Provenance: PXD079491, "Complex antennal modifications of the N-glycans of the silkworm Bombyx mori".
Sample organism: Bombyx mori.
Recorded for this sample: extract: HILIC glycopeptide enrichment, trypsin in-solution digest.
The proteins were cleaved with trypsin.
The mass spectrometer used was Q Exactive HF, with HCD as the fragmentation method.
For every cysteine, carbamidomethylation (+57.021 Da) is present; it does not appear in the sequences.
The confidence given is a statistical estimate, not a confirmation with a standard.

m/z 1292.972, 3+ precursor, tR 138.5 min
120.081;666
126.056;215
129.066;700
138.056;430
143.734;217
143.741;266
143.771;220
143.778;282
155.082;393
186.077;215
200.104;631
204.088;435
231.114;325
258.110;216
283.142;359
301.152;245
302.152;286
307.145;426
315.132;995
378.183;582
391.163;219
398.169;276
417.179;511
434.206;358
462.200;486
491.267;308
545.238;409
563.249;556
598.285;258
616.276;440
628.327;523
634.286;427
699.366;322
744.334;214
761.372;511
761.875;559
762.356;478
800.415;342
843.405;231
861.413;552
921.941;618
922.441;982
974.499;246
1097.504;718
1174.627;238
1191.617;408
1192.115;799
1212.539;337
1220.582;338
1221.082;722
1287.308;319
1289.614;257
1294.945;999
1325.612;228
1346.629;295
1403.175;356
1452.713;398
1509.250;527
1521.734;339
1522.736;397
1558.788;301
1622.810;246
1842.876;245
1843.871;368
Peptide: GAADFTAQVIVLNHPGQISN[Deamidated]GYTPVLDCHTAHIACK
How sure: very likely, 95%
Also possible: none
Mods: deamidation on N20; Molecular formula: C169H262N48O53S2; Bond coverage: 20 of 35; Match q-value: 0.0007; Neutral mass: 3875.894 Da
Marked peaks:
120.081	immonium F
129.066	b2
155.082	int(PG)
200.104	b3
258.110	int(AAD)
283.142	int(PGQ)
301.152	int(TAQ)
307.145	y2
315.132	b4
378.183	y3
434.206	a5
462.200	b5
491.267	y4
545.238	b6-H2O
563.249	b6
598.285	int(PGQISN[Deamidated])
616.276	b7-H2O
628.327	y5
634.286	b7
699.366	y6
744.334	b8-H2O
761.372	y13++
761.875	y13++ M+1
800.415	y7
843.405	b9-H2O
861.413	b9
921.941	y16++
922.441	y16++ M+1
974.499	b10
1097.504	y9
1212.539	y10
1220.582	y22++
1221.082	y22++ M+1
1325.612	y11
1521.734	y13
1522.736	y13 M+1
1842.876	y16
1843.871	y16 M+1